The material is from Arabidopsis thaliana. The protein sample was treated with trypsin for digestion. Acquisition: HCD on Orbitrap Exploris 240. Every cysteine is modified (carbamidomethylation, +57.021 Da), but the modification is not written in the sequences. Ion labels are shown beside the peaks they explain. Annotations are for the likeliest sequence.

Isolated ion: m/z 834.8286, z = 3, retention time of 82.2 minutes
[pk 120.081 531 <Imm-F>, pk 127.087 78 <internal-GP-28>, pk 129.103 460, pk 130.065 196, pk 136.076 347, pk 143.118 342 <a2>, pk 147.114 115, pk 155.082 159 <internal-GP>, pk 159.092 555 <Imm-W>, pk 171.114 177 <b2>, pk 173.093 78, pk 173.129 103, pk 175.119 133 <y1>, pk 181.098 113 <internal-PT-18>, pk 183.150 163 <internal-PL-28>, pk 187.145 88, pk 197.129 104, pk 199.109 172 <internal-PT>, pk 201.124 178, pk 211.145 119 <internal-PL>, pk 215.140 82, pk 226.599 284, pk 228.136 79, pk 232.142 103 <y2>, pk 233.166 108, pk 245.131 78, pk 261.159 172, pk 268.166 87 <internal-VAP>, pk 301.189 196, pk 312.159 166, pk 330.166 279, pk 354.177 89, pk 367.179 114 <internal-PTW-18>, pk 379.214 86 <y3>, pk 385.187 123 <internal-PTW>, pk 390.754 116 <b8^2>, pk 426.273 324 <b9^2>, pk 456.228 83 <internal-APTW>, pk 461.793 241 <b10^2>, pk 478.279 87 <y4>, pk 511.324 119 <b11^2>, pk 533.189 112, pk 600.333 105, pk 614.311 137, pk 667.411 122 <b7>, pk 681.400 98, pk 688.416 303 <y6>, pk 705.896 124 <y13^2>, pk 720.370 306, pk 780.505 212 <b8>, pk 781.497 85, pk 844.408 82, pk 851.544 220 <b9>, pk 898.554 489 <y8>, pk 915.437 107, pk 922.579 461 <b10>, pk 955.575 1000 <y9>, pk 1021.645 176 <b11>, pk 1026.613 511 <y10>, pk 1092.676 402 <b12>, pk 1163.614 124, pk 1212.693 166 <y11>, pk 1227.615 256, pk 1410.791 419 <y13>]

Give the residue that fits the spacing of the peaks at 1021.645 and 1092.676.
The residue matching the gap of 71.031 is alanine (A), residue mass 71.037.

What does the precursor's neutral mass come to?
2501.464 Da, the result of (m/z minus 1.00728) times 3.

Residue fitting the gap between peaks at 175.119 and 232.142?
The two peaks differ by 57.023; this matches glycine (G), residue mass 57.021.

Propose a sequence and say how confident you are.
GLLKPSAIAAVAPTWAGPLPIVFGR [99%]

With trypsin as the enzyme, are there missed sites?
No.